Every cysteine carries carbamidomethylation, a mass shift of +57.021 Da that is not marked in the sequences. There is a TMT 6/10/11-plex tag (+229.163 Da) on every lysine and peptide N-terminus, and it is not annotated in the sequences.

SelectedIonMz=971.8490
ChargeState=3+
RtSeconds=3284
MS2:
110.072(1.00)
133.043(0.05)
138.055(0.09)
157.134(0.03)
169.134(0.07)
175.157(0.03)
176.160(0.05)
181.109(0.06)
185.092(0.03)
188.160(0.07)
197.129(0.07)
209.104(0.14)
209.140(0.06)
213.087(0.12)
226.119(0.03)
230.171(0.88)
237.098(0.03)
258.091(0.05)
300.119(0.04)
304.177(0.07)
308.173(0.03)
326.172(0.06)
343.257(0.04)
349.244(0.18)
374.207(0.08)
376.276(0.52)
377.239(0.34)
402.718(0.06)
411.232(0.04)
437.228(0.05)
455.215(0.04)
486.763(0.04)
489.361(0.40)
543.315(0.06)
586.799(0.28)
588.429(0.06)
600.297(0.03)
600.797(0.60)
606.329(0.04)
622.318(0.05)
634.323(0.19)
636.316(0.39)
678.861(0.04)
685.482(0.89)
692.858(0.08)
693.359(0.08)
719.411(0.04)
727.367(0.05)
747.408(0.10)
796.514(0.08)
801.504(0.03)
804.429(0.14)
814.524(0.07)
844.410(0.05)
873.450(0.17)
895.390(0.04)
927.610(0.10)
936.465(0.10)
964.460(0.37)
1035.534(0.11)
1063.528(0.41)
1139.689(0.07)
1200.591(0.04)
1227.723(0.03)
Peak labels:
- imm(H), 110.072
- y4, 685.482
- cleaved tag, 230.171
- b8 2+, 600.797
- y1, 376.276
- b7, 1063.528
- y2, 489.361
- b9 2+, 636.316
- b6, 964.460
- b1, 377.239
- b3, 634.323
- a1, 349.244
- HA internal, 209.104
- b5, 804.429
- PD internal, 213.087
- a7, 1035.534
- b4, 747.408
- y6, 927.610
- a6, 936.465
- b10 2+ isotope, 693.359
- y5-H2O, 796.514
- b10 2+, 692.858
- PV-CO internal, 169.134
- y5, 814.524
- y8, 1139.689
- PV internal, 197.129
- PDL internal, 326.172
- HA-CO internal, 181.109
- y3, 588.429
- b13 2+, 844.410
- imm(C(cam)), 133.043
- PC internal, 258.091
- b11-H2O 2+, 727.367
- b8, 1200.591
- DSP internal, 300.119
- PDLE internal, 455.215
- a4, 719.411
- a3, 606.329
- VHA internal, 308.173
- SP internal, 185.092
Best match: FPCIGCVHAISTDSPDLEPVLK, probability 0.99
Elemental formula: C124[13C]8H211N29[15N]2O38S2; Theoretical neutral mass: 2912.5182 Da; Precursor mass error: +2.4 ppm; Backbone bonds with an ion: 17 of 21; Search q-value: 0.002; From protein: Kininogen-1 (Kng1, O08677); Precursor neutral mass: 2912.525 Da; Cleavage: one end was not made by the enzyme

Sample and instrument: The sample is from Mus musculus. The sample: strain: C57BL/6 background; material: tibialis anterior muscle; health: mixed: healthy and Duchenne muscular dystrophy models; time: 16 weeks of age; multiplexed genotypes: wild type, mdx, mdx52 (3 mice each); fraction: IEF fraction 60. Digestion protease: trypsin. Instrument = Q Exactive; fragmentation = HCD.